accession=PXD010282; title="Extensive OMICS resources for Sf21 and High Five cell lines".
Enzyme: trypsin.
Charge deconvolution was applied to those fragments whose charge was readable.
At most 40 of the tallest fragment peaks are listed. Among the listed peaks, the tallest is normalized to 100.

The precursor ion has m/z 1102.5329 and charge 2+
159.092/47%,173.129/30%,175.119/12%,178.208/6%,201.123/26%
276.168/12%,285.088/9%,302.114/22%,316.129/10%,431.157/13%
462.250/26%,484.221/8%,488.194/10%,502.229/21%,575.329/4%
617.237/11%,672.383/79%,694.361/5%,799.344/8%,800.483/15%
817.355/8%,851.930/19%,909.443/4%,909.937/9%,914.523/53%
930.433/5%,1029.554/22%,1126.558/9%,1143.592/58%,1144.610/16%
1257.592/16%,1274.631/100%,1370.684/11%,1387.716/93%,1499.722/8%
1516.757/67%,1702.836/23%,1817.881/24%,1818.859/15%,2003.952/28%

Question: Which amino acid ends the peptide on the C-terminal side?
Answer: Arginine, written R.

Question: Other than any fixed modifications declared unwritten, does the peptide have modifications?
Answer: None.

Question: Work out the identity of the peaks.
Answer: 175.119: y1 +R; 276.168: y2 +T; 462.250: y3 +W; 575.329: y4 +I; 672.383: y5 +P; 800.483: y6 +K; 914.523: y7 +N; 1029.554: y8 +D; 1143.592: y9 +N; 1274.631: y10 +M; 1387.716: y11 +L; 694.361: y11²⁺; 1516.757: y12 +E; 1702.836: y13 +W; 851.930: y13²⁺; 1817.881: y14 +D; 909.443: y14²⁺; 2003.952: y15 +W; 201.123: b2 +TV; 502.229: b4 +WD; 817.355: b6 +WE; 930.433: b7 +L; 1126.558: y9-NH3; 1257.592: y10-NH3; 1370.684: y11-NH3; 1499.722: y12-NH3; 484.221: b4-H2O; 799.344: b6-H2O; 173.129: a2; 302.114: int(WD); 316.129: int(WE); 431.157: int(DWE); 488.194: int(WDW); 617.237: int(WDWE); 159.092: Imm-W

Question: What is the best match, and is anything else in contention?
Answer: TVWDWELMNDNKPIWTR
Probability: 0.99

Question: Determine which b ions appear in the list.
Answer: b2, b4, b6 and b7.

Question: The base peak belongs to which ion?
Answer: m/z 1274.631 is identified as y10, representing the last 10 residues (MNDNKPIWTR), charge 1+.

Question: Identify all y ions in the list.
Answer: y1, y2, y3, y4, y5, y6, y7, y8, y9, y10, y11, y12, y13, y14 and y15.

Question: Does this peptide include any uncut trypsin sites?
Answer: No.